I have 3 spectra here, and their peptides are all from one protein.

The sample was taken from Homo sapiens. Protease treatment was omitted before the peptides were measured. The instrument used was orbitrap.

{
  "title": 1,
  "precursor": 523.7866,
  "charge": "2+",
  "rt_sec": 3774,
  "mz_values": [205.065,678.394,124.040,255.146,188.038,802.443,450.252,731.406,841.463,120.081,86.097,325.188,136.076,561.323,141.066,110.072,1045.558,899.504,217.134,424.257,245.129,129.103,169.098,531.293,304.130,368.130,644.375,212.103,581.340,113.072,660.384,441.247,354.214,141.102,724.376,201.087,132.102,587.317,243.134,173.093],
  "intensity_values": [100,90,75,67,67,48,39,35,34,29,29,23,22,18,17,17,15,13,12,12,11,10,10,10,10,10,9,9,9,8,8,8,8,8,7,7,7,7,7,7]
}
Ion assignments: 132.102 [y1 +L]; 531.293 [y4 +QRD]; 644.375 [y5 +L]; 731.406 [y6 +S]; 802.443 [y7 +A]; 899.504 [y8 +P]; 450.252 [y8^2]; 245.129 [b2 +FP]; 441.247 [y8-H2O^2]; 217.134 [a2]; 86.097 [L/I immonium]; 120.081 [F immonium]
Call: FPASLQRDL, probability 99%
Apparently also in the isolation window: GM(ox)YPNLVHV/2 at m/z 523.26, with 205.065 [b2]; 255.146 [y2]; 354.214 [y3]; 368.130 [b3]; 581.340 [y5]; 678.394 [y6]; 841.463 [y7]

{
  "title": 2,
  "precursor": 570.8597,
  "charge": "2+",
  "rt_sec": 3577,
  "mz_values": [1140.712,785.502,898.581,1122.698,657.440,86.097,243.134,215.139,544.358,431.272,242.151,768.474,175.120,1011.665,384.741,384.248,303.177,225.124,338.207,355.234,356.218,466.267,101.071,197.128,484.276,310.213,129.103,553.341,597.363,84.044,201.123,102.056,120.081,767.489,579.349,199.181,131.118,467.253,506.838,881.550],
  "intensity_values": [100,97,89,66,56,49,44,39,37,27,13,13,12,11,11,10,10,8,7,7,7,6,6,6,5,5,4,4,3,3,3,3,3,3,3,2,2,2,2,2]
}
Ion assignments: 175.120 [y1 +R]; 303.177 [y2 +Q]; 431.272 [y3 +K]; 544.358 [y4 +I]; 657.440 [y5 +L]; 785.502 [y6 +Q]; 898.581 [y7 +I]; 1011.665 [y8 +L]; 243.134 [b2 +EL]; 356.218 [b3 +I]; 484.276 [b4 +Q]; 597.363 [b5 +L]; 768.474 [y6-NH3]; 384.741 [y6-NH3^2]; 881.550 [y7-NH3]; 225.124 [b2-H2O]; 338.207 [b3-H2O]; 466.267 [b4-H2O]; 467.253 [b4-NH3]; 579.349 [b5-H2O]; 102.056 [a1]; 215.139 [a2]; 1140.712 [precursor]; 242.151 [internal IQ]; 355.234 [internal LIQ]; 84.044 [E-H2O immonium]; 86.097 [L/I immonium]; 101.071 [Q immonium]
Call: ELIQLIKQR, probability 99%

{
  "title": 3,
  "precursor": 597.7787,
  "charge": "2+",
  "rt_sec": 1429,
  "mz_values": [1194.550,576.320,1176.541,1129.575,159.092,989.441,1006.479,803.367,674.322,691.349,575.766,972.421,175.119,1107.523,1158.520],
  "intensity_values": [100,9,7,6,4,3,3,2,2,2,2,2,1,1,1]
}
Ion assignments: 175.119 [y1 +R]; 576.320 [y5]; 691.349 [y6 +D]; 1006.479 [y8 +WE]; 1107.523 [y9 +T]; 674.322 [y6-NH3]; 803.367 [y7-NH3]; 989.441 [y8-NH3]; 1194.550 [precursor]; 159.092 [W immonium]
Call: STWEDSRTGR, probability 99%

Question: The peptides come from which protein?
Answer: Zinc finger protein 106 (ZNF106, Q9H2Y7).